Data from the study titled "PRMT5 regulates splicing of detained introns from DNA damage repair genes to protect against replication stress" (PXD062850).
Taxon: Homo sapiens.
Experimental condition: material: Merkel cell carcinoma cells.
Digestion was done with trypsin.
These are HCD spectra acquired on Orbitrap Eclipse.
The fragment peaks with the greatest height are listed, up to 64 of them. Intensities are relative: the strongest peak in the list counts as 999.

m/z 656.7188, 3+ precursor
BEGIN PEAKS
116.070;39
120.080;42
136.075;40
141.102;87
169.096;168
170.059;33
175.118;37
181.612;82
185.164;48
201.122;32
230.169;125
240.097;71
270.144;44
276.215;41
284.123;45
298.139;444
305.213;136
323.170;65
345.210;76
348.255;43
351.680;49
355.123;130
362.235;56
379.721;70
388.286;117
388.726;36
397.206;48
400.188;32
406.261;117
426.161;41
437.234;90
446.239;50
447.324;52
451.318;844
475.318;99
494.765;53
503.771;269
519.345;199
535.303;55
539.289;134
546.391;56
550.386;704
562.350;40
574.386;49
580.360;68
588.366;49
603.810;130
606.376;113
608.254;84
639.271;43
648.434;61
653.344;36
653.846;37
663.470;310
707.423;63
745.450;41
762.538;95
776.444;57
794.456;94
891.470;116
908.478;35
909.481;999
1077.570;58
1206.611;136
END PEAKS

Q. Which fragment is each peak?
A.
451.32: y1
550.39: y2
663.47: y3
762.54: y4
406.26: b1
519.35: b2
606.38: b3
707.42: b4
794.46: b5
909.48: b6
1077.57: b8
1206.61: b9
588.37: b3-H2O
776.44: b5-H2O
891.47: b6-H2O
141.10: int(PA-CO)
169.10: int(PA)
201.12: int(IS)
284.12: int(DPA)
298.14: int(PAE)
397.21: int(PAEV)
305.21: cleaved tag

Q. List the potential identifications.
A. [+304.2071]-TISTSDPAEVLVK[+304.2071], 0.99

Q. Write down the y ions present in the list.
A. y1, y2, y3 and y4.

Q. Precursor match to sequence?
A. Compared with the calculated m/z (656.7218), the error amounts to -4.6 ppm.

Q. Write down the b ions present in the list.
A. b1, b2, b3, b4, b5, b6, b8 and b9.

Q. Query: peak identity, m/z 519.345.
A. It is b2 at m/z 519.345: the first 2 residues (TI), charge 1+.